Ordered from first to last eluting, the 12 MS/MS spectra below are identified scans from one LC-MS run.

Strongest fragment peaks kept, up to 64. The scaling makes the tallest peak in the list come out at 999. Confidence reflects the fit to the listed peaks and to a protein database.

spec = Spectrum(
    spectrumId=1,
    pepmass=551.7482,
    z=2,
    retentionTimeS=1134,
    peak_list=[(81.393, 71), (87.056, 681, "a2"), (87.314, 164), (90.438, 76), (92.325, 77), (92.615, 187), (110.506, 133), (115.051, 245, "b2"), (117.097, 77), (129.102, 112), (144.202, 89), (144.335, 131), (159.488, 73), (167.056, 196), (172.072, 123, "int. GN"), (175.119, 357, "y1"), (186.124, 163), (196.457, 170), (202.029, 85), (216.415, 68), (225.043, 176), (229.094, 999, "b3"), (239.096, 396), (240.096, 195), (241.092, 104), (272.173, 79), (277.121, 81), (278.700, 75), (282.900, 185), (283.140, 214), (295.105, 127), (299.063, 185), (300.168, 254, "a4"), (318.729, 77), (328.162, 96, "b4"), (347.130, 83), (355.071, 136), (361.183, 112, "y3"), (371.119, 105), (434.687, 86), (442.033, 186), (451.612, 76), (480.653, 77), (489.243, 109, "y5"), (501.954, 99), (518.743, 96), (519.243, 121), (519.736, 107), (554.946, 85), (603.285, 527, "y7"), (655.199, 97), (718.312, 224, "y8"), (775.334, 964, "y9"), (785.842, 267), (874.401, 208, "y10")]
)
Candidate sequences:
  GGNVGDGGGAADR (secure, 99%)
Bonds covered: 8 of 12

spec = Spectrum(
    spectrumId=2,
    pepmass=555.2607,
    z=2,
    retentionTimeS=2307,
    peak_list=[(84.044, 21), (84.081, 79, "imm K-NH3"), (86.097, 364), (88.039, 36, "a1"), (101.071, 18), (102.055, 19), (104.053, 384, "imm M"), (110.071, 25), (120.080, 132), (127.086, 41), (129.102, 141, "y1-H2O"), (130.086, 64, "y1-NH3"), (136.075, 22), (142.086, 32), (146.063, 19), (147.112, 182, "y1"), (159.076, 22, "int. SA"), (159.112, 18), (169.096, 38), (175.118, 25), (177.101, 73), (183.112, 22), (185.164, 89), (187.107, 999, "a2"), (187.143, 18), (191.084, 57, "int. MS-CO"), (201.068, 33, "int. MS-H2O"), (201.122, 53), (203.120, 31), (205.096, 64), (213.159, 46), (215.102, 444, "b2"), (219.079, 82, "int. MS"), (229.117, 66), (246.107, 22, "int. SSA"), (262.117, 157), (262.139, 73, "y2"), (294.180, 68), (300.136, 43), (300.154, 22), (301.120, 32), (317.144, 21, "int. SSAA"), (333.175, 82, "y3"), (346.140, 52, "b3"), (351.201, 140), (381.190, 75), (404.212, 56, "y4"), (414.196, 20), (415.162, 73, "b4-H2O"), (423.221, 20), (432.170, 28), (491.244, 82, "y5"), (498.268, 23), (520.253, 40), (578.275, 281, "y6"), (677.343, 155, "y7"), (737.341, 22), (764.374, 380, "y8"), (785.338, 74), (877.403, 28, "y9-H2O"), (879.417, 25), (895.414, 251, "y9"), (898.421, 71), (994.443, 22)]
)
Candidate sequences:
  DVMSVSSAADK (secure, 99%)
Bonds covered: 9 of 10

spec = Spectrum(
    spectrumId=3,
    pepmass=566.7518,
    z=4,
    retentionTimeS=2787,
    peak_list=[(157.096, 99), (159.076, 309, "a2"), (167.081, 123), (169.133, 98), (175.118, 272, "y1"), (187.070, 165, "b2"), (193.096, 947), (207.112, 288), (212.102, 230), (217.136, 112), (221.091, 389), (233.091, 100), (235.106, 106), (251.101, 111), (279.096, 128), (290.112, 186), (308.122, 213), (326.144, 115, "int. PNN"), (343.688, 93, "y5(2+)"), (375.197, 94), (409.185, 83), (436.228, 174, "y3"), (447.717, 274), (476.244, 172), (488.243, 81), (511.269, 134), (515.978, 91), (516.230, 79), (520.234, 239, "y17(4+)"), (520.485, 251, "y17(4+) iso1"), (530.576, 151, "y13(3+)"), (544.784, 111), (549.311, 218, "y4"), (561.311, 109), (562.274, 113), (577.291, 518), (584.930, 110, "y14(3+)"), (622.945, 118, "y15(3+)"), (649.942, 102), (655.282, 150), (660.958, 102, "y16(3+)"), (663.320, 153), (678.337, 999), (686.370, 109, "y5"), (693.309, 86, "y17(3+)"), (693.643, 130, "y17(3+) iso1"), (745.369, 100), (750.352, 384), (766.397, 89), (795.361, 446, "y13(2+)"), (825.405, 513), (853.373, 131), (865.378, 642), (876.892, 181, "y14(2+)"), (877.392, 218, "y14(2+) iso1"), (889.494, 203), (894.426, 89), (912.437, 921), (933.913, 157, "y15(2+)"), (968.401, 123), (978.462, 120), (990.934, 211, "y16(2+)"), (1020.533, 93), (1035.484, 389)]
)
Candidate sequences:
  GEPNNYGGQREDC[Carbamidomethyl]THINFR (secure, 99%)
Bonds covered: 9 of 18

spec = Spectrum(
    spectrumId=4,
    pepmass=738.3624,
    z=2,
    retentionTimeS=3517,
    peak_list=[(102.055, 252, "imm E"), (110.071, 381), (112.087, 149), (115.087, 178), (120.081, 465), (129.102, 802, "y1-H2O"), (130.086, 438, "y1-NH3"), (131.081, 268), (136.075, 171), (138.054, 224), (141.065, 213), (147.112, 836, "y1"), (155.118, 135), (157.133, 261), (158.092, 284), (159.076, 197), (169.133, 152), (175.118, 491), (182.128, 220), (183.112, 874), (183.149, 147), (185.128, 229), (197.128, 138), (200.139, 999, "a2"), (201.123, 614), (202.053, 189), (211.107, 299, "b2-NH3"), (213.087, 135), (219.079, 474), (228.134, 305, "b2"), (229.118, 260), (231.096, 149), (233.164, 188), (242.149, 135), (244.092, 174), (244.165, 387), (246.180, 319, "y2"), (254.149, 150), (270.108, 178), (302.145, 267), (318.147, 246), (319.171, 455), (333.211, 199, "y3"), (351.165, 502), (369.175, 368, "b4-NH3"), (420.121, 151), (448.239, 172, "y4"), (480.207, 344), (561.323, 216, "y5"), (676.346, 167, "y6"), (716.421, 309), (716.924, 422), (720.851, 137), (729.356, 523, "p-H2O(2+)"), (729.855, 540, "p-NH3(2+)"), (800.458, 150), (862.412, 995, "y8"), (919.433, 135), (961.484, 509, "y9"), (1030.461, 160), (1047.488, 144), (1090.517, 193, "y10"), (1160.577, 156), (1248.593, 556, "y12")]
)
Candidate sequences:
  QVGTEVGEDIDSVK (secure, 99%)
Bonds covered: 10 of 13

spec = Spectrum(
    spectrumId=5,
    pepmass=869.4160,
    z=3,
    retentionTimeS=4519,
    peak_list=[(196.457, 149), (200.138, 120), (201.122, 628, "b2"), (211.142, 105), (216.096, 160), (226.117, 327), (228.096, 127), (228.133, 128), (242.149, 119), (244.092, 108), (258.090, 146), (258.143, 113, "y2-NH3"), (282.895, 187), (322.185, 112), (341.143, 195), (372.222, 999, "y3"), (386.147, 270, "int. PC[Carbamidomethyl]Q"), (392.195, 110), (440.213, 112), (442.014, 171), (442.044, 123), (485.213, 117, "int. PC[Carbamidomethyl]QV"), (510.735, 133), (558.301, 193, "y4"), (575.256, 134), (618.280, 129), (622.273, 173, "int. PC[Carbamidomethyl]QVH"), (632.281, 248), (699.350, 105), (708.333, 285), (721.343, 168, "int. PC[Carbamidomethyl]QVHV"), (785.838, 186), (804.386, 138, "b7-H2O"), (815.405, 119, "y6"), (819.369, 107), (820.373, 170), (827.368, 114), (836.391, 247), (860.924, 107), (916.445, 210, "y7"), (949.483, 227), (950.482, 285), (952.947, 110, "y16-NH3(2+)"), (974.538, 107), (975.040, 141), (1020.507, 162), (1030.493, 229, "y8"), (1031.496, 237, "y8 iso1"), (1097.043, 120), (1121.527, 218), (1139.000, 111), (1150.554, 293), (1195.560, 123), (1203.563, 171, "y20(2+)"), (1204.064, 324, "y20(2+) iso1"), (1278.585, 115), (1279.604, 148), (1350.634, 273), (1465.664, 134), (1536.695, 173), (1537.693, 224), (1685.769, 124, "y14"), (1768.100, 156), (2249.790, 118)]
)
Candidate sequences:
  SLPC[Carbamidomethyl]QVHVNQGENLNTEQWPQK (probable, 90%)
Bonds covered: 7 of 21
Looks chimeric with: TVADAEEALQSTQNMK, charge 2, m/z 868.41; its peaks: y3 392.195, y6 708.333, y7 836.391, y9 1020.507, y11 1278.585

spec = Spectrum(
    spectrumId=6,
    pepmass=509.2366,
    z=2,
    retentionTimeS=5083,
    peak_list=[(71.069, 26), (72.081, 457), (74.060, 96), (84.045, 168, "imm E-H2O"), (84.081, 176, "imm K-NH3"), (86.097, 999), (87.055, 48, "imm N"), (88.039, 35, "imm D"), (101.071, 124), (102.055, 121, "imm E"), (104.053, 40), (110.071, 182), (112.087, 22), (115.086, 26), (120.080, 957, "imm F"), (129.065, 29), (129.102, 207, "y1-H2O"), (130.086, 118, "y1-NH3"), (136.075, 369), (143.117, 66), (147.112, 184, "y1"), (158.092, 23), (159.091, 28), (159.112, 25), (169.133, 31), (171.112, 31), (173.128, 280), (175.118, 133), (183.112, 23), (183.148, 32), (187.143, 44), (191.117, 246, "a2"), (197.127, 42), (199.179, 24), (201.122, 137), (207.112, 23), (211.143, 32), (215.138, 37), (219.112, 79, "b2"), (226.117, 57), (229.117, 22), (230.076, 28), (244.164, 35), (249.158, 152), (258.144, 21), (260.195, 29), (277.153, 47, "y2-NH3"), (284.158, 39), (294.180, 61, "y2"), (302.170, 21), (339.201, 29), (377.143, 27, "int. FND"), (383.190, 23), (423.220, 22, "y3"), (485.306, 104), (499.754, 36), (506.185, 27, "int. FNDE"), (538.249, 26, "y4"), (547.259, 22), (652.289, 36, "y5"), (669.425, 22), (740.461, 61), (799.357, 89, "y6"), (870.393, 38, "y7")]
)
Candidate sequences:
  FAFNDEFK (secure, 99%)
Bonds covered: 7 of 7

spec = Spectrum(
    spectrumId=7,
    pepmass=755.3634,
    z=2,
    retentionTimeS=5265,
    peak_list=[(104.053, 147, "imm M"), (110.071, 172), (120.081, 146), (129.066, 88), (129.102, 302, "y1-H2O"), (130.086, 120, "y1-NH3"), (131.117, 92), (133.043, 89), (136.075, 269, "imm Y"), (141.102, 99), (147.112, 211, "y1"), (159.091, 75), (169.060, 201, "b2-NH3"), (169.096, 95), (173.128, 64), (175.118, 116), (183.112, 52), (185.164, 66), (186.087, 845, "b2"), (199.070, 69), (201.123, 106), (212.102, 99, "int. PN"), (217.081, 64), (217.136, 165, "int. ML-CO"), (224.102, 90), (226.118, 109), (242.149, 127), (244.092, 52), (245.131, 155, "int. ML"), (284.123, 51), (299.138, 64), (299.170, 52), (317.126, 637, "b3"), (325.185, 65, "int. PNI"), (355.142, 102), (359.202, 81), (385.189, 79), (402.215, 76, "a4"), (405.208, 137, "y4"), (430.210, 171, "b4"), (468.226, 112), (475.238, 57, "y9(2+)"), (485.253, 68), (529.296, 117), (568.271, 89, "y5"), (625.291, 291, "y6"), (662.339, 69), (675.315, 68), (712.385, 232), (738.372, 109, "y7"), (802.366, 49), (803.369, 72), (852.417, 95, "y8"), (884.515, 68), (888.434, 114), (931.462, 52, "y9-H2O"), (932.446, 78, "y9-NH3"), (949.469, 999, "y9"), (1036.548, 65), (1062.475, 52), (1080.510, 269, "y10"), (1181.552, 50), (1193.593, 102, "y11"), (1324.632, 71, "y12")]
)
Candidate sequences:
  GQMLMPNIGYGSNK (secure, 99%)
Bonds covered: 10 of 13

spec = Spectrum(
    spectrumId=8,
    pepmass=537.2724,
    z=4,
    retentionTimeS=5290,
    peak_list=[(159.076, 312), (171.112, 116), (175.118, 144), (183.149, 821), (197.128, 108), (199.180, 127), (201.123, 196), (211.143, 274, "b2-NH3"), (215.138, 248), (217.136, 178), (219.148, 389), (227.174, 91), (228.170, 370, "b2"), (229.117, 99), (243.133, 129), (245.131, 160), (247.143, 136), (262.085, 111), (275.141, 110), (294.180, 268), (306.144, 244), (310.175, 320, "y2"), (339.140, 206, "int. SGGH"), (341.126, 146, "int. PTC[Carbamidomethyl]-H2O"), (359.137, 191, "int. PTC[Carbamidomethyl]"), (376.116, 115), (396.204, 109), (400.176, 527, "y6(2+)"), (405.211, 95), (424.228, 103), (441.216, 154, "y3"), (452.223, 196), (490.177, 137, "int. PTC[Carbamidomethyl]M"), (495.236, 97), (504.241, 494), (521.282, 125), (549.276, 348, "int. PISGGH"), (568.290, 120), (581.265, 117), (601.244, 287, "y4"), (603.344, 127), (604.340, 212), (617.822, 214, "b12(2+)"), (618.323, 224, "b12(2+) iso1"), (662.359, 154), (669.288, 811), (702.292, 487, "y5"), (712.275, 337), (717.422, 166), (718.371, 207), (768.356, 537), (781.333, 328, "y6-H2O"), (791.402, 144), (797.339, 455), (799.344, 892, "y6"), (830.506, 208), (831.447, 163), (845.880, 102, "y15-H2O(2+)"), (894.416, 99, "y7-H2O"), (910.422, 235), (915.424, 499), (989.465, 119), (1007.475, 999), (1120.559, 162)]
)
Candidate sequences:
  VKPISGGHIETDLPTC[Carbamidomethyl]MYK (probable, 90%)
Bonds covered: 7 of 18
Looks chimeric with: SAFVMDEFK, charge 2, m/z 537.25; its peaks: b2 159.076, y2 294.180, b3 306.144, b4 405.211, y5 669.288, y6 768.356, y7 915.424

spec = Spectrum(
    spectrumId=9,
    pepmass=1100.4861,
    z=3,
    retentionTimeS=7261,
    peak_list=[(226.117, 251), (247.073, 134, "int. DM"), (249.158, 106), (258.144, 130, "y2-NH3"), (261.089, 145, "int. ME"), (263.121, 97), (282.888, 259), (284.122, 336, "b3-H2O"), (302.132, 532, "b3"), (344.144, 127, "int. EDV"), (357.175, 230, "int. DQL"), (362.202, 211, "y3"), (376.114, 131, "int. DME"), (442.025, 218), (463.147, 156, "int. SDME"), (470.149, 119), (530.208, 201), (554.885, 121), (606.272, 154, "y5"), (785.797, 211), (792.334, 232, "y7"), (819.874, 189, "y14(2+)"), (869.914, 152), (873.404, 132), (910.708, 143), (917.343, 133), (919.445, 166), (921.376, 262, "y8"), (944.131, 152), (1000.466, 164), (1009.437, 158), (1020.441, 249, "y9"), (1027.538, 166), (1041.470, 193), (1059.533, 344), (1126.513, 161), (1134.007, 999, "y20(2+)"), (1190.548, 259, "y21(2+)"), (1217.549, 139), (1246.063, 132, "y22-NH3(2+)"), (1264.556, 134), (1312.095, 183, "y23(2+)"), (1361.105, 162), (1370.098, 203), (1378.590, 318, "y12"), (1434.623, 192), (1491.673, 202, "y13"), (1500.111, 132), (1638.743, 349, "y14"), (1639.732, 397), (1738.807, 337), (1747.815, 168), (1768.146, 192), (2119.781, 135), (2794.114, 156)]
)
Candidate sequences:
  VSDMEDDQLGEEDVVFLDDKVEGEDESQK (probable, 90%)
Bonds covered: 12 of 28

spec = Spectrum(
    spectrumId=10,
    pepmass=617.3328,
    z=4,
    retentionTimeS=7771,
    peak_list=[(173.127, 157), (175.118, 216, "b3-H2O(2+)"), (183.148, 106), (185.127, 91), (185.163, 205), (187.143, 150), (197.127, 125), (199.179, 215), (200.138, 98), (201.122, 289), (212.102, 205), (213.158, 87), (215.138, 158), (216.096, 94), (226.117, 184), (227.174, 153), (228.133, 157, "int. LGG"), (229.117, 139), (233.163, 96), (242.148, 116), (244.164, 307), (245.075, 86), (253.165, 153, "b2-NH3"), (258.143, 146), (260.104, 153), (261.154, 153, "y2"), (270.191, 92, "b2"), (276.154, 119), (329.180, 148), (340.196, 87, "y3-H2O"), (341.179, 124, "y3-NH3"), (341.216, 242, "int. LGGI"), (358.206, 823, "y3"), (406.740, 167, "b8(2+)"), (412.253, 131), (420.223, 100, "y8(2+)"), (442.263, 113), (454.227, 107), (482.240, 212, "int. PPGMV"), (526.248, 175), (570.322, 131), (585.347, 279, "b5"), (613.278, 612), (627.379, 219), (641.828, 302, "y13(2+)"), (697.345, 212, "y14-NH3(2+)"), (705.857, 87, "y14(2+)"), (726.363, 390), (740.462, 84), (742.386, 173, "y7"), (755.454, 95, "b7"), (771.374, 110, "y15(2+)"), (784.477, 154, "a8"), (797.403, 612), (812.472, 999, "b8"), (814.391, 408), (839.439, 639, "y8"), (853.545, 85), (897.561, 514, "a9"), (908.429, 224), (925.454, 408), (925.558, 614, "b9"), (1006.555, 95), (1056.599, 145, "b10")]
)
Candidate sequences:
  LRPAFLGGIMQGSGNKPPGMVPNK (probable, 90%)
Bonds covered: 11 of 23

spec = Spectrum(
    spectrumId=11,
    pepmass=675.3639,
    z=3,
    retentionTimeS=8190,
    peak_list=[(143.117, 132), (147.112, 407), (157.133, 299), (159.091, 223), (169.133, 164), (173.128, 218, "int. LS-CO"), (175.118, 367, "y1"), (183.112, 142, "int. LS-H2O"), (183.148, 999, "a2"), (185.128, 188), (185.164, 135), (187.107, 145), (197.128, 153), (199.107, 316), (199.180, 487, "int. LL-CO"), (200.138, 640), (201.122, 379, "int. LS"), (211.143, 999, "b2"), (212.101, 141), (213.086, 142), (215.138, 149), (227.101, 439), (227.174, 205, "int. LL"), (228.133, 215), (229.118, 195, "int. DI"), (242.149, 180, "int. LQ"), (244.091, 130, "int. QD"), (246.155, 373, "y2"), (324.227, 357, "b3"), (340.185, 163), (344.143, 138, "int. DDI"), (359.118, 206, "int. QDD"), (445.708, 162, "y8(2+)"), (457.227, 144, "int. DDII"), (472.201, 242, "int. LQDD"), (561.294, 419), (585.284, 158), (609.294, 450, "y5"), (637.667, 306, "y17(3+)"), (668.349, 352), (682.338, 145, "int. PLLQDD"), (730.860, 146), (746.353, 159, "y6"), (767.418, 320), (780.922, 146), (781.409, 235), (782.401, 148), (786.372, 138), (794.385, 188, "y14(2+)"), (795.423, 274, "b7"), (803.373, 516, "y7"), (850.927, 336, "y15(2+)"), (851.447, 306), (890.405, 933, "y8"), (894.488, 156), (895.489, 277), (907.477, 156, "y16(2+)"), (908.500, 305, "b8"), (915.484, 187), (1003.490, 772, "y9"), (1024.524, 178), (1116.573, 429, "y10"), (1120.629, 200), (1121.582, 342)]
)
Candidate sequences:
  LPLLQDDIILSGHSFEAR (secure, 99%)
Bonds covered: 13 of 17

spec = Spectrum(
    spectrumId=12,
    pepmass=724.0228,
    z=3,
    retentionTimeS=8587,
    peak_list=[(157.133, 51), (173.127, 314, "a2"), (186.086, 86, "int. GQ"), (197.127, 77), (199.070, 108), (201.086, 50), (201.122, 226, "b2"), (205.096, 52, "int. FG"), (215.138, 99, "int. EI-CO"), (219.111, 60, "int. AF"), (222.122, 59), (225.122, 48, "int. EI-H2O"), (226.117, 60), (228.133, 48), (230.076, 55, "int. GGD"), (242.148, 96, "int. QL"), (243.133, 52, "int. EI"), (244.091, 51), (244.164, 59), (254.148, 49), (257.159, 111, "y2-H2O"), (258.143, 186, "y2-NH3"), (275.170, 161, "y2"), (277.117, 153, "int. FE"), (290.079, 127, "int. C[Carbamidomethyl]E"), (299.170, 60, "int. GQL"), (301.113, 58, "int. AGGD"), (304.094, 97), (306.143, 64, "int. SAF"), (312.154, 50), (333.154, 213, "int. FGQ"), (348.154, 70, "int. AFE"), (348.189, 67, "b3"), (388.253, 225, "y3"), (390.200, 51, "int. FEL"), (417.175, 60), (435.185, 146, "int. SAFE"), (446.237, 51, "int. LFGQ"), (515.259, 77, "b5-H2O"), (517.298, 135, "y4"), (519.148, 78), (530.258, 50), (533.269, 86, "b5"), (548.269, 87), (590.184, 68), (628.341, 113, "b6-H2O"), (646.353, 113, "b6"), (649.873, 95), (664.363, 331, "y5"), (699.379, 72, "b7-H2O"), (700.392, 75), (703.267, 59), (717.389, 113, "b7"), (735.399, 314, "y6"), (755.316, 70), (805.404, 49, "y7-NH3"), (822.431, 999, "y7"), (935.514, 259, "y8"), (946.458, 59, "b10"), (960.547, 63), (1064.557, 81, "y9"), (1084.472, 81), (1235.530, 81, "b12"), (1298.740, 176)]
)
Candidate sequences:
  SLFGQLAGGDC[Carbamidomethyl]EISAFELQK (secure, 99%)
Bonds covered: 14 of 19

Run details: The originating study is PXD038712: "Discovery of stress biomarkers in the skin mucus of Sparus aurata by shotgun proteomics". This one is from Sparus aurata. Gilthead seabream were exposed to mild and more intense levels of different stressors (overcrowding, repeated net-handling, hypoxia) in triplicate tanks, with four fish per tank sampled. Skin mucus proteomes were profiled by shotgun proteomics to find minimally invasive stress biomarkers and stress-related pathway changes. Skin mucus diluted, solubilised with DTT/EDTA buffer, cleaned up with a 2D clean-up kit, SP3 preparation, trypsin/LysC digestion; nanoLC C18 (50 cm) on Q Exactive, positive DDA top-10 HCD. Sample conditions: material: skin mucus; treatment: hypoxia. The peptides come from proteins digested with trypsin. Instrument | Q Exactive.